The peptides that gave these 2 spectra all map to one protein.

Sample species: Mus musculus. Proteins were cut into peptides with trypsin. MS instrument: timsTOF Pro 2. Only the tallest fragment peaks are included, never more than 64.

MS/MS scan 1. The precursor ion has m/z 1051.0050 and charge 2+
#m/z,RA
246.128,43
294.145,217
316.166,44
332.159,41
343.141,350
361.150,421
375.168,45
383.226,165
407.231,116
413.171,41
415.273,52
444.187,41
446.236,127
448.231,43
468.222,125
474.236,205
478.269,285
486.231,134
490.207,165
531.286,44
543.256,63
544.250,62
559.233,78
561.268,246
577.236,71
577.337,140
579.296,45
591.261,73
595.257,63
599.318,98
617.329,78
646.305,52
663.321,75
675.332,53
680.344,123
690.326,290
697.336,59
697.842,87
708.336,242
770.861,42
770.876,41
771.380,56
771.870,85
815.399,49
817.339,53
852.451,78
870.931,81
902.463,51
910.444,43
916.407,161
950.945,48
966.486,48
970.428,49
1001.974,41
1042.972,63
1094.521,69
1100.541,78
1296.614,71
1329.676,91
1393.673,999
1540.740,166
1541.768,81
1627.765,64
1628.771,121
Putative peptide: VTC[Carbamidomethyl]ISFPTTEDC[Carbamidomethyl]IVAIM[Oxidation]K
Assignment confidence: confident
Identified fragments:
- y2 +M[Oxidation]K, 294.145
- y3 +I, 407.231
- y4 +A, 478.269
- y5 +V, 577.337
- y9, 1094.521
- y11 +TT, 1296.614
- y12 +P, 1393.673
- y12^2+, 697.336
- y13 +F, 1540.740
- y13^2+, 770.876
- y14 +S, 1627.765
- y15^2+ +I, 870.931
- y16^2+ +C[Carbamidomethyl], 950.945
- b3 +VTC[Carbamidomethyl], 361.150
- b4 +I, 474.236
- b5 +S, 561.268
- b6 +F, 708.336
- y12-CH4SO, 1329.676
- b3-H2O, 343.141
- b5-H2O, 543.256
- b6-H2O, 690.326
- a6, 680.344
- int(SFP), 332.159
- int(TC[Carbamidomethyl]I), 375.168
- y12^2+ iso1, 697.842
- y13^2+ iso1, 771.380
- y14 iso1, 1628.771

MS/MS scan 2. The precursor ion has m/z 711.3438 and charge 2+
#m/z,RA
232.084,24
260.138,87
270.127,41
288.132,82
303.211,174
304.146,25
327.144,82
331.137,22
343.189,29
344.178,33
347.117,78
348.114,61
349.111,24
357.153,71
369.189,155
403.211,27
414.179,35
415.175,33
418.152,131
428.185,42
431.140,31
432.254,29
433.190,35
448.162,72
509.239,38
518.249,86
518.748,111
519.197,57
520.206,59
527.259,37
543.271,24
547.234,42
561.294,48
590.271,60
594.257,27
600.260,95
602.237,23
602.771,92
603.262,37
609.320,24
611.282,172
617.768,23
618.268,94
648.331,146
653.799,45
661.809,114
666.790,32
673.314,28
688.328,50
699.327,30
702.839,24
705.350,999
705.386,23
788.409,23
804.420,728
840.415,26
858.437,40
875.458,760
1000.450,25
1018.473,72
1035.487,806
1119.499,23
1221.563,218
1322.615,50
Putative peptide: VTWC[Carbamidomethyl]AVGSEEKR
Assignment confidence: confident
Identified fragments:
- y2 +KR, 303.211
- y3 +E, 432.254
- y4 +E, 561.294
- y5 +S, 648.331
- y6 +G, 705.350
- y7 +V, 804.420
- y8 +A, 875.458
- y9 +C[Carbamidomethyl], 1035.487
- y9^2+, 518.249
- y10 +W, 1221.563
- y10^2+, 611.282
- y11 +T, 1322.615
- y11^2+, 661.809
- b4, 547.234
- b5 +A, 618.268
- y6-NH3, 688.328
- y6-H2O^2+, 344.178
- y8-NH3, 858.437
- y9-NH3, 1018.473
- y9-H2O^2+, 509.239
- y10-NH3^2+, 602.771
- b3-H2O, 369.189
- b5-H2O, 600.260
- b6-H2O, 699.327
- a5, 590.271
- parent-NH3^2+, 702.839
- int(TW-CO), 260.138
- int(TW), 288.132
- int(WC[Carbamidomethyl]), 347.117
- int(WC[Carbamidomethyl]A), 418.152
- int(TWC[Carbamidomethyl]), 448.162
- int(TWC[Carbamidomethyl]A), 519.197
- y9^2+ iso1, 518.748

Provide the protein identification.
Lactotransferrin (Ltf, P08071).

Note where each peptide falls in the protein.
VTWCAVGSEEKR (363-374), VTCISFPTTEDCIVAIMK (387-404).

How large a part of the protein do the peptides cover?
Together they cover 30 out of 707 residues (4%).